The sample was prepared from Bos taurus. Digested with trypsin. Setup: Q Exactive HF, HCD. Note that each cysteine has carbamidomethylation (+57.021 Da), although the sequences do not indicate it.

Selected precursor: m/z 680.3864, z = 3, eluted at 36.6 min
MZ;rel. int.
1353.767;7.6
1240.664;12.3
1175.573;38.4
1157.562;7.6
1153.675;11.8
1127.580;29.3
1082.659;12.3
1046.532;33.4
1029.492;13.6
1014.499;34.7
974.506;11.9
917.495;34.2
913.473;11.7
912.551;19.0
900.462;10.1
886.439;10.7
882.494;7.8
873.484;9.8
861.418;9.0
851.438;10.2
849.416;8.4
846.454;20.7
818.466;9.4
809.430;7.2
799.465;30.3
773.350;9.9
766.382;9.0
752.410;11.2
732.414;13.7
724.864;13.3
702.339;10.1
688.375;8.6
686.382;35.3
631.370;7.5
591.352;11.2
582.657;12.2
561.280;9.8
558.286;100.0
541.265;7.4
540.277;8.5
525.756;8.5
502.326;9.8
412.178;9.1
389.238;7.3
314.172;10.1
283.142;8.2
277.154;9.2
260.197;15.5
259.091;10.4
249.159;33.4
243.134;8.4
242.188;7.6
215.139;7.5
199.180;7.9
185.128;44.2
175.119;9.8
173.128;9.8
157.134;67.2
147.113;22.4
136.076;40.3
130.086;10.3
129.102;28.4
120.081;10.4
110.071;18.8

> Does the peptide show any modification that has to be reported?
No, none.

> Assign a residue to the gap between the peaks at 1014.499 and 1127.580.
Spacing 113.081 -> leucine or isoleucine (L/I), residue mass 113.084.

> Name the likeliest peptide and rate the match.
YLQGHSSIAGLLLKPANEK [0.90]

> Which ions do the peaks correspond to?
m/z 558.286: y5
m/z 136.076: Y immonium
m/z 686.382: y6
m/z 1014.499: b10
m/z 249.159: a2
m/z 799.465: y7
m/z 1127.580: b11
m/z 129.102: y1-H2O
m/z 147.113: y1
m/z 912.551: y8
m/z 110.071: H immonium
m/z 732.414: b14-H2O++
m/z 1240.664: b12
m/z 1082.659: y10
m/z 886.439: b8
m/z 130.086: y1-NH3
m/z 773.350: b7
m/z 873.484: b17-H2O++
m/z 277.154: b2
m/z 540.277: y5-H2O
m/z 283.142: internal PAN
m/z 882.494: b17++
m/z 541.265: y5-NH3
Probable co-eluting peptide: ALEEANTELELK [z=2] - b2 185.128, y2 260.197, b3 314.172, y3 389.238, y4 502.326, y7 846.454, y8 917.495, y9 1046.532, y10 1175.573